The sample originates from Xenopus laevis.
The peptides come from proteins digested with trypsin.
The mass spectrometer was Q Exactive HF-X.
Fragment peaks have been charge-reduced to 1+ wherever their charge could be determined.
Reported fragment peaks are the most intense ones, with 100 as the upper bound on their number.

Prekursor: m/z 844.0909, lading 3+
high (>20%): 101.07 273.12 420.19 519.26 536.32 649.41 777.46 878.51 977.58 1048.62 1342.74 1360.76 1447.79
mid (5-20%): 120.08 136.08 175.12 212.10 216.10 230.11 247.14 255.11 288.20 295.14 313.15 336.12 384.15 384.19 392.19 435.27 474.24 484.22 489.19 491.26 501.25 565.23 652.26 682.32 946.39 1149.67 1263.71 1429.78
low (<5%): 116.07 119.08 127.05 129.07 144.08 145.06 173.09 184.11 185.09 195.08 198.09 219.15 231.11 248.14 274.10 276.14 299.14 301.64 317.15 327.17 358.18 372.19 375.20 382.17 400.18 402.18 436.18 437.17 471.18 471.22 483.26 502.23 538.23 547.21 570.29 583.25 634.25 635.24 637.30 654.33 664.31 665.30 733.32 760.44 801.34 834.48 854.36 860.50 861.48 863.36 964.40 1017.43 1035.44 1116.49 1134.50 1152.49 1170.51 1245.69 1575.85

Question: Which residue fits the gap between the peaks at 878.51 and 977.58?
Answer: Observed 99.07, residue mass 99.07, matched to valine (V).

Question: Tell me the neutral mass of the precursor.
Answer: From (m/z − 1.00728) × 3 we get 2529.251 Da.

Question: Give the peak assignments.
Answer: imm Q 101.07, imm F 120.08, b2-H2O 127.05, imm Y 136.08, b2 145.06, int(TA) 173.09, y1 175.12, int(PN-CO) 184.11, int(SP) 185.09, int(SQ-H2O) 198.09, int(PN) 212.10, int(SQ) 216.10, int(FV-CO) 219.15, int(TQ) 230.11, int(TQ) M+1 231.11, int(FV) 247.14, int(QF-CO) 248.14, b3-H2O 255.11, b3 273.12, int(GDT) 274.10, int(QF) 276.14, y2 288.20, int(QSP-H2O) 295.14, int(SPN) 299.14, int(QSP) 313.15, int(TQS) 317.15, int(YGD) 336.12, int(QFV) 375.20, int(PNTA) 384.19, a4 392.19, int(SPNT) 400.18, b4-H2O 402.18, b4 420.19, y3 435.27, int(YGDT) 437.17, int(PNTAV) 483.26, a5 491.26, b5-H2O 501.25, b5-NH3 502.23, b5 519.26, y4 536.32, y5 649.41, a6 654.33, b6-H2O 664.31, b6-NH3 665.30, b6 682.32, y6-NH3 760.44, y6 777.46, b8 854.36, y7-H2O 860.50, y7-NH3 861.48, y7 878.51, y8 977.58, y9 1048.62, y10 1149.67, b11-H2O 1152.49, b11 1170.51, y11-H2O 1245.69, y11 1263.71, y12-H2O 1342.74, y12 1360.76, y13-H2O 1429.78, y13 1447.79, y14 1575.85

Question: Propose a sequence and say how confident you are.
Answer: GSQFVYGDTQSPNTAVTQLTFLR
Probability: 0.99